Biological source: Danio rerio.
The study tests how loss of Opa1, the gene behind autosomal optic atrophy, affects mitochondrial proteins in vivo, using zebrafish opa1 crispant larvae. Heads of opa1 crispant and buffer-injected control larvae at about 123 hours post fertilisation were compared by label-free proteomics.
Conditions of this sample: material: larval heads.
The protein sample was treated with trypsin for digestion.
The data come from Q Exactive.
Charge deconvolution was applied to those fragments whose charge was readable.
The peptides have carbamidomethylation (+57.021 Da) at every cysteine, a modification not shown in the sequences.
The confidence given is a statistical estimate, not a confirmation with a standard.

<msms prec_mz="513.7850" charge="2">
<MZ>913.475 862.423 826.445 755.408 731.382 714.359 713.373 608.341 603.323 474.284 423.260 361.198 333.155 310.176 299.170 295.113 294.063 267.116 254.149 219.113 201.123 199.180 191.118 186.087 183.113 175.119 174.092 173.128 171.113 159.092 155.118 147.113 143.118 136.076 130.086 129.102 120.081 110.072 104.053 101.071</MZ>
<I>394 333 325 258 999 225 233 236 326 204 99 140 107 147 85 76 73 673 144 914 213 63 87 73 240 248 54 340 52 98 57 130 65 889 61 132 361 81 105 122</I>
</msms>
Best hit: LSAFGQLYK
Posterior probability: 0.99
PTMs: none
Theoretical neutral mass: 1025.5546 Da
Bonds covered: 7 of 8
Order taken from the database: G5-Q6
Labelled peaks:
101.071 Imm-Q
120.081 Imm-F
129.102 y1-H2O
130.086 y1-NH3
136.076 Imm-Y
147.113 y1
173.128 a2
183.113 b2-H2O
186.087 internal-GQ
191.118 internal-AF-CO
201.123 b2
219.113 internal-AF
254.149 b3-H2O
299.170 internal-GQL
310.176 y2
333.155 internal-FGQ
423.260 y3
608.341 y5
755.408 y6
826.445 y7
913.475 y8